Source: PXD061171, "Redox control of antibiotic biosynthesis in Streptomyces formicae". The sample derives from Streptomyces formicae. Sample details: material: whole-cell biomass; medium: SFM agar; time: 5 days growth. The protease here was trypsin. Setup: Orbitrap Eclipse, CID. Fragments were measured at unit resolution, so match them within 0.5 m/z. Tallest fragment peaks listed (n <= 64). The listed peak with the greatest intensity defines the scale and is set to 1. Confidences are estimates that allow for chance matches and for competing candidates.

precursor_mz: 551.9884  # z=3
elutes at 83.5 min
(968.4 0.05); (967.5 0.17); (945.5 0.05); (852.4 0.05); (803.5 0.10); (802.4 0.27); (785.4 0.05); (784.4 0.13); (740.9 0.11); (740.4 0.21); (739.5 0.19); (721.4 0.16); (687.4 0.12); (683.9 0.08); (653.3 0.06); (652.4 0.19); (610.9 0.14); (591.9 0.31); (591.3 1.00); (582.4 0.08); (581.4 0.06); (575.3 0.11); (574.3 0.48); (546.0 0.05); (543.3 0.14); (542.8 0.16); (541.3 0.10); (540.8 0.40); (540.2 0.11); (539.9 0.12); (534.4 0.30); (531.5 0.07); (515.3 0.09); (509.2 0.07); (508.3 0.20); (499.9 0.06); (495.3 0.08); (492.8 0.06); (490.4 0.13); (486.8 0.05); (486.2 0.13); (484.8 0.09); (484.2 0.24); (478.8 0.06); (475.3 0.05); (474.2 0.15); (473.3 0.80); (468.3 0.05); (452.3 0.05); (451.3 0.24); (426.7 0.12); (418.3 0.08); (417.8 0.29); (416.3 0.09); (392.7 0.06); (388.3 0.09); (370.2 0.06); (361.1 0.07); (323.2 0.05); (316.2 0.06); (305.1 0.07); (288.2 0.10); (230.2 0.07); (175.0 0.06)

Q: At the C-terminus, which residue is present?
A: Arginine, i.e. R.

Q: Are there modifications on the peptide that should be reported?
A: Yes, this peptide carries a TMTpro tag on the N-terminus.

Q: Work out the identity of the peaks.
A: 175.0 y(1) +R; 288.2 y(2) +I; 416.3 y(3) +Q; 473.3 y(4) +G; 574.3 y(5) +T; 687.4 y(6) +L; 802.4 y(7) +D; 468.3 b(1) +(tmtpro)-Y; 581.4 b(2) +L; 652.4 b(3) +A; 739.5 b(4) +S; 852.4 b(5) +I; 967.5 b(6) +D; 484.2 b(6)++; 540.8 b(7)++ +L; 591.3 b(8)++ +T; 683.9 b(10)++ +GQ; 740.4 b(11)++ +I; 392.7 y(7)-H2O++; 492.8 y(9)-H2O++; 721.4 b(4)-H2O; 582.4 b(8)-H2O++; 610.9 b(9)-H2O++; 474.2 y(4) isotope; 575.3 y(5) isotope; 653.3 b(3) isotope; 803.5 y(7) isotope; 968.4 b(6) isotope

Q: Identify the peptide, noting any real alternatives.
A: (tmtpro)-YLASIDLTGQIR
ID confidence: 99%